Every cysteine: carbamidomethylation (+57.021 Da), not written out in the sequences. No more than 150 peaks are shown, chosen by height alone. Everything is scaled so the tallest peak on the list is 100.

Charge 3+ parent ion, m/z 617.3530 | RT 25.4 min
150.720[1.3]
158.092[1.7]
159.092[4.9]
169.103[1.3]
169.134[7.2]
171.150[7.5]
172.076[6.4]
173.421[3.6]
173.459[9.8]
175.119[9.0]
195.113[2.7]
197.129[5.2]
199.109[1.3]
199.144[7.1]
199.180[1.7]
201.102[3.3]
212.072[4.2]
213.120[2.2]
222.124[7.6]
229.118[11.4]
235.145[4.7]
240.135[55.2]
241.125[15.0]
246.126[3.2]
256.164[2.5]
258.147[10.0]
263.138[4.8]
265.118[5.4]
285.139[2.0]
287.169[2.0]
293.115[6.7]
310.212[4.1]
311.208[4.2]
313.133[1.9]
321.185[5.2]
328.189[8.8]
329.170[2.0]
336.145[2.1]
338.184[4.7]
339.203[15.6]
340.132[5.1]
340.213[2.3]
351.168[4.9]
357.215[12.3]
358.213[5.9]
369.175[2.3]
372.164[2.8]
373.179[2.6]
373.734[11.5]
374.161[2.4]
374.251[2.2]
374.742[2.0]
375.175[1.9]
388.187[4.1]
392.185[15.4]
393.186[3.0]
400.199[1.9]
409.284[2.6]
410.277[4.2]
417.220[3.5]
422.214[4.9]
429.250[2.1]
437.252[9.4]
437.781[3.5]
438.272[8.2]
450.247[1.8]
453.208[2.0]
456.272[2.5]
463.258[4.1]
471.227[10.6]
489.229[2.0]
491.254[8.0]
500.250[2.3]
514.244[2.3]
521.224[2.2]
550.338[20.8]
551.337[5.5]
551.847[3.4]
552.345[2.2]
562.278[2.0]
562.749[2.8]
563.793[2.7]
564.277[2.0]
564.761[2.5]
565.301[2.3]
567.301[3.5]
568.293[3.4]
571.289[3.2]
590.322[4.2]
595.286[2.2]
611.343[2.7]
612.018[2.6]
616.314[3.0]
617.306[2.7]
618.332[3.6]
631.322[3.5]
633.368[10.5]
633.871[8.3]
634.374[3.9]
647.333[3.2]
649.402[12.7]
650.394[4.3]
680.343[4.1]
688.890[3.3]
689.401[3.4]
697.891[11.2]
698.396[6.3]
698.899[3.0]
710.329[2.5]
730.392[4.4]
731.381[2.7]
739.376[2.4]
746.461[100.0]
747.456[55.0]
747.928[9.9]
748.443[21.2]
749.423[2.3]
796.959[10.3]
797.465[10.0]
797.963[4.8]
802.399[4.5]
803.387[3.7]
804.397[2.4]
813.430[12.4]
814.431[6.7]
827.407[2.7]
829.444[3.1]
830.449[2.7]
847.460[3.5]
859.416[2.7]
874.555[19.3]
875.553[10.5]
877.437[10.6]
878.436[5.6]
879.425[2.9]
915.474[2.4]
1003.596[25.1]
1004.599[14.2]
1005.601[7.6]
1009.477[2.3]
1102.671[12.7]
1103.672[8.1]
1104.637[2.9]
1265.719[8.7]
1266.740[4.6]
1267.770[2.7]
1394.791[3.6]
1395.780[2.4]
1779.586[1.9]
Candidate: EKVVEYVEKPVIVYR
Confidence: almost certain
Modifications: none; Mass error: +1.2 ppm; Matched intensity: 57%; Bonds covered: 13 of 14; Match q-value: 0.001; Species: Fusobacterium nucleatum; Measured neutral mass: 1849.037 Da; Cleavage: one end was not made by the enzyme
Fragment assignments: y(1)-NH3+ (158.092), internal PV-CO (169.134), internal VV-CO (171.150), y(1)+ (175.119), internal PV (197.129), internal VV (199.144), internal VE (229.118), internal YV-CO (235.145), b(2)-H2O+ (240.135), b(2)+ (258.147), internal YV (263.138), internal EY-CO (265.118), internal EY (293.115), internal PVI (310.212), internal VVE (328.189), y(2)+ (338.184), b(3)-H2O+ (339.203), b(3)+ (357.215), y(6)++ (373.734), internal VEY (392.185), internal VEY iso1 (393.186), internal PVIV (409.284), y(3)+ (437.252), y(7)++ (437.781), b(4)-H2O+ (438.272), internal VVEY (491.254), internal EYVE (521.224), y(4)+ (550.338), y(4)+ iso1 (551.337), y(4)+ iso2 (552.345), y(10)++ (633.368), y(10)++ iso1 (633.871), y(10)++ iso2 (634.374), y(5)+ (649.402), y(11)-H2O++ (688.890), y(11)++ (697.891), y(11)++ iso1 (698.396), y(11)++ iso2 (698.899), y(6)+ (746.461), y(13)++ (796.959), y(13)++ iso1 (797.465), y(13)++ iso2 (797.963), b(7)-H2O+ (829.444), b(7)-H2O+ iso1 (830.449), b(7)+ (847.460), y(7)+ (874.555), y(7)+ iso1 (875.553), y(8)+ (1003.596), y(8)+ iso1 (1004.599), y(8)+ iso2 (1005.601), y(9)+ (1102.671), y(9)+ iso1 (1103.672)

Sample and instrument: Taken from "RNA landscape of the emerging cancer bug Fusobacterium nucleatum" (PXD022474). Sample species: Fusobacterium nucleatum subsp. nucleatum ATCC 23726. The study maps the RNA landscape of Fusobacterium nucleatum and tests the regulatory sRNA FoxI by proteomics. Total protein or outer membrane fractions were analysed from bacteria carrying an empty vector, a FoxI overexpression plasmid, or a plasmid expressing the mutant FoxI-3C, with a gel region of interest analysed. The sample: strain: ATCC 23726. The proteins underwent trypsin digestion. The peptide ions were fragmented by HCD; the mass spectrometer was Orbitrap Fusion.